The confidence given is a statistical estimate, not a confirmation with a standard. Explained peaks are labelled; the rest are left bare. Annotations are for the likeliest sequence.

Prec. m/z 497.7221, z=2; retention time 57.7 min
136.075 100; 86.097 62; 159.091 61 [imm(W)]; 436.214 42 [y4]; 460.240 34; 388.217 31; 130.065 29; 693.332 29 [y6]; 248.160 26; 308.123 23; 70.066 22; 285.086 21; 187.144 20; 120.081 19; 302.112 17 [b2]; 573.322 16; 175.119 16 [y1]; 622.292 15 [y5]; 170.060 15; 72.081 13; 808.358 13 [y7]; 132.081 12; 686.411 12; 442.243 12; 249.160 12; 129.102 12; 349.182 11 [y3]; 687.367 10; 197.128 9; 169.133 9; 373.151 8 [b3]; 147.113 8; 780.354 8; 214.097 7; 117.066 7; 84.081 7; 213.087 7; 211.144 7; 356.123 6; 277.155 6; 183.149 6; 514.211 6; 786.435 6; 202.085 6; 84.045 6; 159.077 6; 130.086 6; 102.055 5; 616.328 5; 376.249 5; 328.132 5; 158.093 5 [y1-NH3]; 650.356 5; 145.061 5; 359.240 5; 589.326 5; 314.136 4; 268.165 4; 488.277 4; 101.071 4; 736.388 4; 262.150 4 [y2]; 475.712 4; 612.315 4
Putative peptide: WDAWSSSR 0.99
Mods: none
Molecular formula: C44H59N13O14
Calculated monoisotopic mass: 993.4304 Da
Mass error: -0.8 ppm
Matched intensity: 24%
Bond coverage: 7 of 7
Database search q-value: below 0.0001
Source protein: Beta-crystallin B3 (Crybb3, Q9JJU9)
Taxon: Mus musculus
Order not fixed by the main ion series: none
Another precursor seems to contribute: SGYLLPDTK (2+), giving b2 145.061, y1 147.113, y2 248.160, b3 308.123, y4 460.240, y5 573.322, y6 686.411

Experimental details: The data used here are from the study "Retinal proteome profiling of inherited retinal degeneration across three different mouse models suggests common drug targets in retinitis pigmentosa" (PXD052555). Derived from Mus musculus. Frozen retinas ground in liquid nitrogen, lysed in SDC buffer, reduced with TCEP, alkylated with chloroacetamide, digested with Lys-C and trypsin, desalted on C18; label-free DDA LC-MS/MS on Q Exactive, MaxQuant/MaxLFQ quantification. Experimental condition: material: retina; genotype: wild type; health: healthy; time: postnatal day 38; setting: dark rearing to postnatal day 28, then cyclic light rearing for 9 days; sex: male. The digesting enzyme was trypsin. Precursors were fragmented using HCD; instrument: Q Exactive.